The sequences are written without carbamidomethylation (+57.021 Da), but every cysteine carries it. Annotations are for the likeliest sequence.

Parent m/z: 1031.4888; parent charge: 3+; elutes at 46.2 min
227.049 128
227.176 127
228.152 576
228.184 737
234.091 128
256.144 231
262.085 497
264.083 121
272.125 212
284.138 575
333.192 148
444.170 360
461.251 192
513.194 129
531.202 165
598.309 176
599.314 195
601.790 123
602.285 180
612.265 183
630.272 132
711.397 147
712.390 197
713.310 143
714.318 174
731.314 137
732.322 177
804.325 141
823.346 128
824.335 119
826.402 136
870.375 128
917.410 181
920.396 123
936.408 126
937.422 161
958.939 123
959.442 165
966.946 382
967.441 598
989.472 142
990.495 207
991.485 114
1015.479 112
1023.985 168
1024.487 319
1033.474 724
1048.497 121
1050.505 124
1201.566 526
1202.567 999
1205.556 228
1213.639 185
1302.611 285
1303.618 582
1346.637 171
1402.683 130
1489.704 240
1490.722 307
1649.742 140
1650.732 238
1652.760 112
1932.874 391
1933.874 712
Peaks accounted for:
ion	m/z
y2 +WK	333.19
y4 +GA	461.25
y5 +H	598.31
y6 +L	711.40
y10	1201.57
y11 +T	1302.61
b2 +TC	262.09
b10	1048.50
b8-18	804.33
b9-18	917.41
a2	234.09
Leading candidate: TCTTDGSVLLIPWCSVTPDYDLHGAWK (0.90)
Theoretical neutral mass: 3091.4419 Da
Explained intensity: 16%
Bonds covered: 8 of 26
Protein: Fibronectin type-II domain-containing protein (LOC100070087, A0A3Q2HNU3)
Species: Equus caballus
Observed mass: 3091.445 Da
Termini: one end was not made by the enzyme

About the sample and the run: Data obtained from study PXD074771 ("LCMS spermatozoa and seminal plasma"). Origin (species): Equus caballus. Digestion of the proteins employed trypsin. These are HCD spectra acquired on Q Exactive HF.